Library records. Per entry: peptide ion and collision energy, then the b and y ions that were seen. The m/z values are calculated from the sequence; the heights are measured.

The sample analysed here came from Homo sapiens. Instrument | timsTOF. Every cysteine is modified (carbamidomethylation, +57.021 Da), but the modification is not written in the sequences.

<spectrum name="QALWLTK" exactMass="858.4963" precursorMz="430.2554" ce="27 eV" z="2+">
<peaks>
<ion mz="200.103" intensity="89" annotation="b2+"/>
<ion mz="248.160" intensity="100" annotation="y2+"/>
<ion mz="313.187" intensity="45" annotation="b3+"/>
<ion mz="361.245" intensity="70" annotation="y3+"/>
<ion mz="547.324" intensity="47" annotation="y4+"/>
<ion mz="660.408" intensity="61" annotation="y5+"/>
<ion mz="731.445" intensity="26" annotation="y6+"/>
</peaks>
</spectrum>

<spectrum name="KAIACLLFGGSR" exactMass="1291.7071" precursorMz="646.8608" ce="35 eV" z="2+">
<peaks>
<ion mz="200.139" intensity="76" annotation="b2+"/>
<ion mz="313.223" intensity="57" annotation="b3+"/>
<ion mz="376.194" intensity="41" annotation="y4+"/>
<ion mz="384.261" intensity="52" annotation="b4+"/>
<ion mz="523.262" intensity="76" annotation="y5+"/>
<ion mz="544.291" intensity="8" annotation="b5+"/>
<ion mz="636.346" intensity="83" annotation="y6+"/>
<ion mz="657.375" intensity="54" annotation="b6+"/>
<ion mz="749.430" intensity="44" annotation="y7+"/>
<ion mz="770.459" intensity="26" annotation="b7+"/>
<ion mz="909.461" intensity="100" annotation="y8+"/>
<ion mz="917.528" intensity="24" annotation="b8+"/>
<ion mz="980.498" intensity="76" annotation="y9+"/>
<ion mz="1093.582" intensity="52" annotation="y10+"/>
<ion mz="1164.619" intensity="39" annotation="y11+"/>
</peaks>
</spectrum>

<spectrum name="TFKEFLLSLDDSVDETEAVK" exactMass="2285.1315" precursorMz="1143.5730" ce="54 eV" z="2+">
<peaks>
<ion mz="506.261" intensity="55" annotation="b4+"/>
<ion mz="547.309" intensity="100" annotation="y5+"/>
<ion mz="653.329" intensity="48" annotation="b5+"/>
<ion mz="676.351" intensity="17" annotation="y6+"/>
<ion mz="766.413" intensity="53" annotation="b6+"/>
<ion mz="879.497" intensity="41" annotation="b7+"/>
<ion mz="966.529" intensity="57" annotation="b8+"/>
<ion mz="977.479" intensity="43" annotation="y9+"/>
<ion mz="1194.641" intensity="36" annotation="b10+"/>
<ion mz="1207.532" intensity="35" annotation="y11+"/>
</peaks>
</spectrum>

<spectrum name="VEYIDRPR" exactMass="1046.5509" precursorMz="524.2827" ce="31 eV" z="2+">
<peaks>
<ion mz="272.172" intensity="44" annotation="y2+"/>
<ion mz="392.182" intensity="63" annotation="b3+"/>
<ion mz="428.273" intensity="100" annotation="y3+"/>
<ion mz="543.300" intensity="13" annotation="y4+"/>
<ion mz="620.293" intensity="65" annotation="b5+"/>
<ion mz="656.384" intensity="33" annotation="y5+"/>
<ion mz="776.394" intensity="41" annotation="b6+"/>
<ion mz="819.447" intensity="69" annotation="y6+"/>
<ion mz="873.446" intensity="23" annotation="b7+"/>
<ion mz="948.490" intensity="13" annotation="y7+"/>
</peaks>
</spectrum>

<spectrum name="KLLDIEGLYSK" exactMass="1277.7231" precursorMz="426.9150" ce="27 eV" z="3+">
<peaks>
<ion mz="234.145" intensity="87" annotation="y2+"/>
<ion mz="355.270" intensity="91" annotation="b3+"/>
<ion mz="397.208" intensity="53" annotation="y3+"/>
<ion mz="470.297" intensity="100" annotation="b4+"/>
<ion mz="510.292" intensity="87" annotation="y4+"/>
<ion mz="567.314" intensity="74" annotation="y5+"/>
<ion mz="583.381" intensity="17" annotation="b5+"/>
<ion mz="696.356" intensity="81" annotation="y6+"/>
</peaks>
</spectrum>

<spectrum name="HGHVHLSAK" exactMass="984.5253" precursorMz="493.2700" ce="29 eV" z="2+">
<peaks>
<ion mz="195.088" intensity="58" annotation="b2+"/>
<ion mz="431.215" intensity="85" annotation="b4+"/>
<ion mz="555.325" intensity="100" annotation="y5+"/>
<ion mz="568.274" intensity="55" annotation="b5+"/>
<ion mz="654.393" intensity="45" annotation="y6+"/>
<ion mz="681.358" intensity="28" annotation="b6+"/>
<ion mz="768.390" intensity="39" annotation="b7+"/>
<ion mz="791.452" intensity="49" annotation="y7+"/>
<ion mz="848.474" intensity="21" annotation="y8+"/>
</peaks>
</spectrum>

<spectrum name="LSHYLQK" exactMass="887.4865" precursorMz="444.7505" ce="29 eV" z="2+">
<peaks>
<ion mz="338.182" intensity="84" annotation="b3+"/>
<ion mz="388.255" intensity="8" annotation="y3+"/>
<ion mz="501.246" intensity="100" annotation="b4+"/>
<ion mz="551.319" intensity="78" annotation="y4+"/>
<ion mz="614.330" intensity="50" annotation="b5+"/>
<ion mz="688.378" intensity="80" annotation="y5+"/>
<ion mz="742.388" intensity="42" annotation="b6+"/>
<ion mz="775.410" intensity="37" annotation="y6+"/>
</peaks>
</spectrum>

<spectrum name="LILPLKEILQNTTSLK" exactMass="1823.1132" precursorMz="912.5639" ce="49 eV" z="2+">
<peaks>
<ion mz="340.259" intensity="100" annotation="b3+"/>
<ion mz="448.277" intensity="96" annotation="y4+"/>
<ion mz="663.367" intensity="78" annotation="y6+"/>
<ion mz="791.426" intensity="51" annotation="y7+"/>
<ion mz="904.510" intensity="33" annotation="y8+"/>
<ion mz="1017.594" intensity="51" annotation="y9+"/>
<ion mz="1033.702" intensity="71" annotation="b9+"/>
<ion mz="1274.731" intensity="8" annotation="y11+"/>
</peaks>
</spectrum>

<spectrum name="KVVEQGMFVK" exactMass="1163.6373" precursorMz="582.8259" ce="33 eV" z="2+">
<peaks>
<ion mz="327.239" intensity="32" annotation="b3+"/>
<ion mz="393.250" intensity="35" annotation="y3+"/>
<ion mz="524.290" intensity="97" annotation="y4+"/>
<ion mz="581.312" intensity="76" annotation="y5+"/>
<ion mz="584.340" intensity="43" annotation="b5+"/>
<ion mz="641.362" intensity="55" annotation="b6+"/>
<ion mz="709.370" intensity="100" annotation="y6+"/>
<ion mz="772.402" intensity="9" annotation="b7+"/>
<ion mz="838.413" intensity="8" annotation="y7+"/>
<ion mz="919.471" intensity="29" annotation="b8+"/>
<ion mz="937.481" intensity="53" annotation="y8+"/>
<ion mz="1018.539" intensity="71" annotation="b9+"/>
<ion mz="1036.550" intensity="18" annotation="y9+"/>
</peaks>
</spectrum>

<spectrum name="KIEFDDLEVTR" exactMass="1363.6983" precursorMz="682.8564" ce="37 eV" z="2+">
<peaks>
<ion mz="371.229" intensity="100" annotation="b3+"/>
<ion mz="375.235" intensity="98" annotation="y3+"/>
<ion mz="504.278" intensity="22" annotation="y4+"/>
<ion mz="617.362" intensity="69" annotation="y5+"/>
<ion mz="633.324" intensity="52" annotation="b5+"/>
<ion mz="732.389" intensity="34" annotation="y6+"/>
<ion mz="847.416" intensity="83" annotation="y7+"/>
<ion mz="990.478" intensity="39" annotation="b8+"/>
<ion mz="994.484" intensity="10" annotation="y8+"/>
<ion mz="1123.527" intensity="44" annotation="y9+"/>
<ion mz="1236.611" intensity="54" annotation="y10+"/>
</peaks>
</spectrum>

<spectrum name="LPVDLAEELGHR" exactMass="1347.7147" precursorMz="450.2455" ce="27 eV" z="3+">
<peaks>
<ion mz="312.178" intensity="19" annotation="y2+"/>
<ion mz="369.199" intensity="68" annotation="y3+"/>
<ion mz="370.688" intensity="33" annotation="y6++"/>
<ion mz="406.206" intensity="37" annotation="y7++"/>
<ion mz="425.239" intensity="49" annotation="b4+"/>
<ion mz="462.749" intensity="35" annotation="y8++"/>
<ion mz="482.283" intensity="47" annotation="y4+"/>
<ion mz="520.262" intensity="45" annotation="y9++"/>
<ion mz="538.324" intensity="25" annotation="b5+"/>
<ion mz="569.796" intensity="30" annotation="y10++"/>
<ion mz="609.361" intensity="32" annotation="b6+"/>
<ion mz="611.326" intensity="40" annotation="y5+"/>
<ion mz="618.323" intensity="100" annotation="y11++"/>
<ion mz="738.403" intensity="27" annotation="b7+"/>
<ion mz="740.369" intensity="32" annotation="y6+"/>
<ion mz="811.406" intensity="30" annotation="y7+"/>
<ion mz="867.446" intensity="29" annotation="b8+"/>
<ion mz="924.490" intensity="13" annotation="y8+"/>
<ion mz="1039.517" intensity="32" annotation="y9+"/>
<ion mz="1138.585" intensity="14" annotation="y10+"/>
</peaks>
</spectrum>